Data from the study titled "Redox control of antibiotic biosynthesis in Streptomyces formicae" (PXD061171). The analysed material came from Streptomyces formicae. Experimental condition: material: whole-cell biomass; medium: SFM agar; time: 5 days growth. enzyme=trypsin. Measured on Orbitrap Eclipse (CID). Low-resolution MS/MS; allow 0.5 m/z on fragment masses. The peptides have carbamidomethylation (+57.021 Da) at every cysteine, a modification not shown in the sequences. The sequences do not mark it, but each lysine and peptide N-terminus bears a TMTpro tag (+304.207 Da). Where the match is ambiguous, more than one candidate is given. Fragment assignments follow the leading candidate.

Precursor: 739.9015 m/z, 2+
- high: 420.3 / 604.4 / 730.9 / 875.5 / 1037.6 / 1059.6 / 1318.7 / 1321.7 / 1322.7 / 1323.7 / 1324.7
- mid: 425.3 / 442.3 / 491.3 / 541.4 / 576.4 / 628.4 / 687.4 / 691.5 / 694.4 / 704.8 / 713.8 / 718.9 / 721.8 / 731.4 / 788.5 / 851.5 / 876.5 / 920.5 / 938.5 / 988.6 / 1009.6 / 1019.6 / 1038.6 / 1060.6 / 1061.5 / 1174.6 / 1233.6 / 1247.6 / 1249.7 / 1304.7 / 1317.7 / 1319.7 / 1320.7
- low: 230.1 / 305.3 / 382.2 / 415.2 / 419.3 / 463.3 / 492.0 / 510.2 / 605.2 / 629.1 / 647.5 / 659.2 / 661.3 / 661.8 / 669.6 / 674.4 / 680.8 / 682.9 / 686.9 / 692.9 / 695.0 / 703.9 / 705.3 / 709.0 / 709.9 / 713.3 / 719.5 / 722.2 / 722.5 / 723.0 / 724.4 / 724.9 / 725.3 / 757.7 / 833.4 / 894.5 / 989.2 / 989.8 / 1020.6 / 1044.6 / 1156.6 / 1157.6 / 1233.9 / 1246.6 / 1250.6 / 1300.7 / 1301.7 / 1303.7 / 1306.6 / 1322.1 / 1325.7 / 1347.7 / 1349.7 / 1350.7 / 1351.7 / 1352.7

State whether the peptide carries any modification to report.
Modifications to report: none.

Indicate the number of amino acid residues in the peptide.
Peptide length = 11 residues.

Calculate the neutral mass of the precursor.
The m/z less the proton mass (1.00728), all multiplied by 2, is 1477.788 Da.

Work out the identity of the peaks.
y4	442.3
y5	541.4
y6	628.4
y7	788.5
y8	875.5
y9	988.6
y10	1059.6
b1	420.3
b2	491.3
b3	604.4
b4	691.5
b5	851.5
b6	938.5
b7	1037.6
b10	1304.7
y4-NH3	425.3
b5-H2O	833.4
b6-H2O	920.5
b7-H2O	1019.6
a2	463.3
a3	576.4
precursor-H2O^2	730.9
b3 iso1	605.2
y8 iso1	876.5
b7 iso1	1038.6
y10 iso1	1060.6

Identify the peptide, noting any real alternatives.
- DAISCSVPVAR, probability 99%

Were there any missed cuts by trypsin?
No.